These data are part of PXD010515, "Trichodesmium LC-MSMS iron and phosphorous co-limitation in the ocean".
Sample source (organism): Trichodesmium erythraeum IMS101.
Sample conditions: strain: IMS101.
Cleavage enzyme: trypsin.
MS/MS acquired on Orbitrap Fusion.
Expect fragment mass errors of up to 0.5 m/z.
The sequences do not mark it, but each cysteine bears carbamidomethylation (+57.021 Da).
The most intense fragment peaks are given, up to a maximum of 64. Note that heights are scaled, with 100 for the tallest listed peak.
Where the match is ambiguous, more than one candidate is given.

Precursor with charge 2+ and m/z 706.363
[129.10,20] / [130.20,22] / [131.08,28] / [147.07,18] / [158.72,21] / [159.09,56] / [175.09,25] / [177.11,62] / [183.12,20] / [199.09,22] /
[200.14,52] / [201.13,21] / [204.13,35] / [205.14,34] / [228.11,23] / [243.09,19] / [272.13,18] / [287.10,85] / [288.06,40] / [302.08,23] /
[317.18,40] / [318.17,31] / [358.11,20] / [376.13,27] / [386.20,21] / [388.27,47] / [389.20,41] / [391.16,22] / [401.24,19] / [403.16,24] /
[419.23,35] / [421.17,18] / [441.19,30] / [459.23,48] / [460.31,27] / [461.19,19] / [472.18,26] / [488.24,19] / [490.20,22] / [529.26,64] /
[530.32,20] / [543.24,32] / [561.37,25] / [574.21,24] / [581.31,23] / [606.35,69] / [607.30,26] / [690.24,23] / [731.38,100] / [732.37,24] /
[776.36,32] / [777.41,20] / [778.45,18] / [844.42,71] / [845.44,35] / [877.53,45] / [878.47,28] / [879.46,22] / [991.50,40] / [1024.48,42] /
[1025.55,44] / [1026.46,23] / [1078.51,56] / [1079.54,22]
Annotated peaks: 175.09 [y1 +R] | 529.26 [y4 +LQI] | 731.38 [y6 +SD] | 844.42 [y7 +L] | 991.50 [y8 +F] | 1078.51 [y9 +S] | 421.17 [b4] | 403.16 [b4-H2O] | 177.11 [a2] | 530.32 [y4 iso1] | 732.37 [y6 iso1] | 845.44 [y7 iso1] | 1079.54 [y9 iso1]
Suggested sequence: GFESFLSDLQIR
Assignment confidence: 0.99
Monoisotopic mass: 1410.7143 Da | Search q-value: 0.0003 | Protein match: FAD dependent oxidoreductase (Tery_4956, Q10V54) | Protein positions: 308-319 | Protein's organism: Trichodesmium erythraeum | Neutral mass: 1410.711 Da